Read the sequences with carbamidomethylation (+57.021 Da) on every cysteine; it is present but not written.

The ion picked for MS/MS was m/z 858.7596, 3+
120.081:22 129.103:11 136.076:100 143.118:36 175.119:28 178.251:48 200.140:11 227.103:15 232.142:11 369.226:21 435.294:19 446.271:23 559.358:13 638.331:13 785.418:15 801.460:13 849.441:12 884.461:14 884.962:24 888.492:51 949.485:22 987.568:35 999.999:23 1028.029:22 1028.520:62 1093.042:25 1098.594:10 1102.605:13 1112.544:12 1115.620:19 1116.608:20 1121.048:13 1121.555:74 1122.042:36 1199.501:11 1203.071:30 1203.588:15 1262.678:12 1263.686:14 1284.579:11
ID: GLYGEGTEAQGNIFQVSNQITLGR, carrying a sodium ion in place of a proton (+21.982 Da) at an undetermined site
Probability: 0.90
Neutral mass: 2573.257 Da
Fragment annotation: 120.081 -> imm. F; 136.076 -> imm. Y; 143.118 -> a2+; 175.119 -> y1+; 232.142 -> y2+; 446.271 -> y4+; 559.358 -> y5+; 801.460 -> y7+; 888.492 -> y8+; 987.568 -> y9+; 1028.029 -> y19++; 1098.594 -> y10-NH3+; 1112.544 -> y21-NH3++; 1115.620 -> y10+; 1121.048 -> y21++; 1199.501 -> b12+; 1262.678 -> y11+; 1263.686 -> y11+ M+1

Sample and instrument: This sample is of Moorella thermoacetica ATCC 39073 origin. Sample details: strain: ATCC 39073. The enzyme used for digestion was trypsin. The measurements used Orbitrap Fusion Lumos as the mass spectrometer and HCD for fragmentation.